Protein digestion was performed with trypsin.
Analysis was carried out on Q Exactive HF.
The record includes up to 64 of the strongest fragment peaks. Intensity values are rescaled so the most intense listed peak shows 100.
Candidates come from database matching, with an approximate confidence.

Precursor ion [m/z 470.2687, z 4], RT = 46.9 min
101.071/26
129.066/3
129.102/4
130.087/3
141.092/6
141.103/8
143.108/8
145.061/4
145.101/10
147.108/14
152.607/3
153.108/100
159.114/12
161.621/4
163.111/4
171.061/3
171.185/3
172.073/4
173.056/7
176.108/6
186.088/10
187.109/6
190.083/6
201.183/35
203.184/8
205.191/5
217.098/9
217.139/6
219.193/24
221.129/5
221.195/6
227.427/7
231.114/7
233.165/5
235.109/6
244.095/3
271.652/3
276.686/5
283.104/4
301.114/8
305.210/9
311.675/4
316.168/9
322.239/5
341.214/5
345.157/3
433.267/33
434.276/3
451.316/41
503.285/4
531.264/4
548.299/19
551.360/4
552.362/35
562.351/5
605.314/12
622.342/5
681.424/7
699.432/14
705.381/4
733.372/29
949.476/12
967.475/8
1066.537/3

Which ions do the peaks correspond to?
y1 = 451.316, y2 = 552.362, b1 = 433.267, b4 = 733.372, Q immonium = 101.071, b2 = 548.299, y3 = 699.432, b3 = 605.314, b6-H2O = 949.476, intact tag = 305.210, int DGQ = 301.114, b6 = 967.475, y3-H2O = 681.424, y3-H2O(2+) = 341.214, y2(2+) = 276.686, b2-NH3 = 531.264, a4 = 705.381, b7 = 1066.537

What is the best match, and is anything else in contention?
(itraq8)-QDGQFSVLFTK(itraq8) 0.99

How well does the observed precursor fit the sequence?
The theoretical value, m/z 470.2700, yields a relative error of -2.7 ppm.